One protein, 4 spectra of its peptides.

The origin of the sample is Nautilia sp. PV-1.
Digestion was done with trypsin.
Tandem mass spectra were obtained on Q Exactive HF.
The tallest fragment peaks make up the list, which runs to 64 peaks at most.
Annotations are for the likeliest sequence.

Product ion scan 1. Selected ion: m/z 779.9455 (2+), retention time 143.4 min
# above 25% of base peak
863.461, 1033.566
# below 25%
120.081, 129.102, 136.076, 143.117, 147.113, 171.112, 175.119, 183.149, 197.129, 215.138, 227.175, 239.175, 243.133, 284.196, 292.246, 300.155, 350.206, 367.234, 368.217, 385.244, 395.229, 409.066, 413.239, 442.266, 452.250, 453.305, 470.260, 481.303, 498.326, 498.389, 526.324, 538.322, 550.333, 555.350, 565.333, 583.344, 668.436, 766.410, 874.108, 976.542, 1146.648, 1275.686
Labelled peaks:
ion	m/z
imm Y	136.076
a2	143.117
b2	171.112
y1	175.119
int(IE-28)	215.138
int(IE)	243.133
b3	284.196
int(GIE)	300.155
a4	385.244
b4-18	395.229
b4	413.239
a5	498.326
b5	526.324
y4	550.333
a6	555.350
b6-18	565.333
b6	583.344
y6	766.410
y7	863.461
y8	976.542
y9	1033.566
y10	1146.648
y11	1275.686
First choice: LGIELGLPSELVYR
Estimated confidence: 99%
Runners-up: n/a

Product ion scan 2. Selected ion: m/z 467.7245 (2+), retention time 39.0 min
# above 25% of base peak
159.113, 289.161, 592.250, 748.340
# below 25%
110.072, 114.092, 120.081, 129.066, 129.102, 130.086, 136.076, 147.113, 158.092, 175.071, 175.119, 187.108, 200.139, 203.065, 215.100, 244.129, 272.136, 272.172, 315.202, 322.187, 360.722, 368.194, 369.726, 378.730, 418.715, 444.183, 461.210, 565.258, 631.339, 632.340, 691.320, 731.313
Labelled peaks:
ion	m/z
y1-17	158.092
a2	159.113
y1	175.119
b2	187.108
b3	244.129
y2-17	272.136
y2	289.161
y4-17	444.183
y4	461.210
y5	592.250
y6	691.320
y7-17	731.313
y7	748.340
First choice: SVGVMGDNR
Estimated confidence: 99%
Runners-up: n/a

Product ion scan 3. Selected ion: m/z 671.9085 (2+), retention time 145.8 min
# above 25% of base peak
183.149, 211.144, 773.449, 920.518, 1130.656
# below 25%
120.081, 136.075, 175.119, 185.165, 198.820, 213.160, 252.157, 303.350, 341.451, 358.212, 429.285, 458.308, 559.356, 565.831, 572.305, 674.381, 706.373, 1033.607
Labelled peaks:
ion	m/z
imm F	120.081
y1	175.119
int(PI-28)	183.149
a2	185.165
int(PI)	211.144
b2	213.160
int(PIF)	358.212
y4	458.308
y5	559.356
y10^2	565.831
int(PIFVD)	572.305
y6	674.381
y7	773.449
y8	920.518
y9	1033.607
y10	1130.656
First choice: LVPIFVDTGLLR
Estimated confidence: 99%
Runners-up: n/a

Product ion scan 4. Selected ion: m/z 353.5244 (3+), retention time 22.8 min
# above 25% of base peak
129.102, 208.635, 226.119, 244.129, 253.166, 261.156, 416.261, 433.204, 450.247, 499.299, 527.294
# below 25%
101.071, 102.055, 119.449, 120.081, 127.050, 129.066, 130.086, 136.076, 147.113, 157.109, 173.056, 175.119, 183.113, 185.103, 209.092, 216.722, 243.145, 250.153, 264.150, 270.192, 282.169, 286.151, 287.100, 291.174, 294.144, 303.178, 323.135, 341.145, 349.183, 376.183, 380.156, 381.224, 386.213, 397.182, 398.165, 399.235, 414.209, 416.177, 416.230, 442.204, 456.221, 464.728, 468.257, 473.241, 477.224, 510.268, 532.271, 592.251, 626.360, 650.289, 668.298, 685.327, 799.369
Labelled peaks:
ion	m/z
imm Q	101.071
imm E	102.055
y1-18	129.102
y1-17	130.086
y1	147.113
int(GD)	173.056
y2-18	243.145
y2-17	244.129
b2-17	253.166
y2	261.156
b4^2	264.150
b2	270.192
int(RE)	286.151
int(GDN)	287.100
y3	376.183
b3-18	381.224
b3	399.235
int(REQ)	414.209
y4-17	416.177
y4	433.204
y8-17^2	464.728
y8^2	473.241
a4	499.299
b4-17	510.268
b4	527.294
y5	532.271
b5	626.360
First choice: IREQVGDNK
Estimated confidence: 99%
Runners-up: n/a

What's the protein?
GMP synthase [glutamine-hydrolyzing] (guaA, B9L9S5, Nautilia profundicola).

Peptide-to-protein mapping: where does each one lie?
IREQVGDNK (208-216), LVPIFVDTGLLR (242-253), LGIELGLPSELVYR (373-386), SVGVMGDNR (442-450).

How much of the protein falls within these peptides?
The peptides cover 44 of the 511 residues, i.e. 9%.